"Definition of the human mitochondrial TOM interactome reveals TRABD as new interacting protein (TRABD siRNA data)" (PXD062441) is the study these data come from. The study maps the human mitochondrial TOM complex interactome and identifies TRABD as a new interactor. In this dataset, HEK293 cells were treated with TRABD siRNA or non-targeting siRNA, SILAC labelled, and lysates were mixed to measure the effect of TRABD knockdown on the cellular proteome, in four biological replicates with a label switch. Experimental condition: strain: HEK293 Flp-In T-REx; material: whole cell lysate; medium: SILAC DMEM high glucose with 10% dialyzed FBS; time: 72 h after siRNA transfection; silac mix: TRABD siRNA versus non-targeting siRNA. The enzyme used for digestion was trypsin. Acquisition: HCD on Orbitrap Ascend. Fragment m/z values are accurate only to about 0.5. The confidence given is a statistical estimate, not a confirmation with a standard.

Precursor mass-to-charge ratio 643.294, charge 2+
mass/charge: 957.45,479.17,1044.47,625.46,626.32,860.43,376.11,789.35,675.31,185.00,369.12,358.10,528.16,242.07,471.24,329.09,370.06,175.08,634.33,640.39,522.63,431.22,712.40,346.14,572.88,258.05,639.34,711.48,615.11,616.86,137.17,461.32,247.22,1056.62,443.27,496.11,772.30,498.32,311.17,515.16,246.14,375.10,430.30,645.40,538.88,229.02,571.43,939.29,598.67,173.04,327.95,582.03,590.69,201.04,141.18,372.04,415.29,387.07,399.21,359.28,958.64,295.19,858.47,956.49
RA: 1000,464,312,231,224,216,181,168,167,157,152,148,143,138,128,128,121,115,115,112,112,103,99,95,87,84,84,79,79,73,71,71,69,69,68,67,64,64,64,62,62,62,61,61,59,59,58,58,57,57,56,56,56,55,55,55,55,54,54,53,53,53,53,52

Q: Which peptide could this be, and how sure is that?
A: AGLSPANC[Carbamidomethyl]QSDR[Label:13C(6)15N(4)]
Posterior probability: 99%

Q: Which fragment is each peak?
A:
* 242.07 = b3
* 311.17 = b4-H2O
* 329.09 = b4
* 369.12 = y3-H2O
* 387.07 = y3
* 479.17 = y8++
* 498.32 = y4-NH3
* 515.16 = y4
* 634.33 = precursor-H2O++
* 675.31 = y5
* 772.30 = y6-NH3
* 789.35 = y6
* 860.43 = y7
* 957.45 = y8
* 958.64 = y8 iso1
* 1044.47 = y9

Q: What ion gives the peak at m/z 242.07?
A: m/z 242.07, ion b3, the first 3 residues (AGL), charge 1+.

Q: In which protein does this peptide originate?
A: Ribosome biogenesis protein BMS1 homolog (BMS1, Q14692), residues 549 to 560.